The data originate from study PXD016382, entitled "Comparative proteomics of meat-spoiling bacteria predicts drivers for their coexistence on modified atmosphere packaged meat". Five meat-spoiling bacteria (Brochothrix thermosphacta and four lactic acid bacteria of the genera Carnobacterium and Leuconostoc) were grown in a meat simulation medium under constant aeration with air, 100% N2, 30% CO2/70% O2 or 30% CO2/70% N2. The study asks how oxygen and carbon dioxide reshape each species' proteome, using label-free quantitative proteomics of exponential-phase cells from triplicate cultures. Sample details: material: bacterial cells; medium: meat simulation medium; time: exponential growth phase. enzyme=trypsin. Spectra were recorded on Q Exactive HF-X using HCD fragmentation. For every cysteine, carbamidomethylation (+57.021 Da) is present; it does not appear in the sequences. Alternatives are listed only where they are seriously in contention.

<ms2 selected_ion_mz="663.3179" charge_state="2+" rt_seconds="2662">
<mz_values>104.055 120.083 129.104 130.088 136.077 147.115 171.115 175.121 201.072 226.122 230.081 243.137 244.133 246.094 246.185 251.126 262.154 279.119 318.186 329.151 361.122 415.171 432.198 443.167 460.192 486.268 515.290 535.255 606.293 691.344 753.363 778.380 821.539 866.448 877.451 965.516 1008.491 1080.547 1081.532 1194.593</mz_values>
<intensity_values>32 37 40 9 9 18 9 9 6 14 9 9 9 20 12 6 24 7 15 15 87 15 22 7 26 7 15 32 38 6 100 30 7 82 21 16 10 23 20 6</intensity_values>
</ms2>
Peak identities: 175.121 is y1 +R | 262.154 is y2 +S | 535.255 is y5 +GSE | 606.293 is y6 +A | 753.363 is y7 +F | 866.448 is y8 +I | 965.516 is y9 +V | 1080.547 is y10 +D | 1194.593 is y11 +N | 246.094 is b2 +MN | 361.122 is b3 +D | 460.192 is b4 +V | 443.167 is b4-NH3 | 432.198 is a4 | 230.081 is int ND | 329.151 is int NDV | 104.055 is imm M | 120.083 is imm F
Plausible peptides:
  MNDVIFAGSESR (0.99)
Theoretical neutral mass: 1324.6082 Da; Share of listed intensity explained: 67%; Bonds covered: 9 of 11; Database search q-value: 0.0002; Precursor neutral mass: 1324.621 Da; Residues whose order the peaks leave open: G8-E10
Probable co-eluting peptide: VAFMVSSQVDSR (2+), giving 171.115 is b2 | 318.186 is b3 | 691.344 is y6 | 778.380 is y7 | 877.451 is y8 | 1008.491 is y9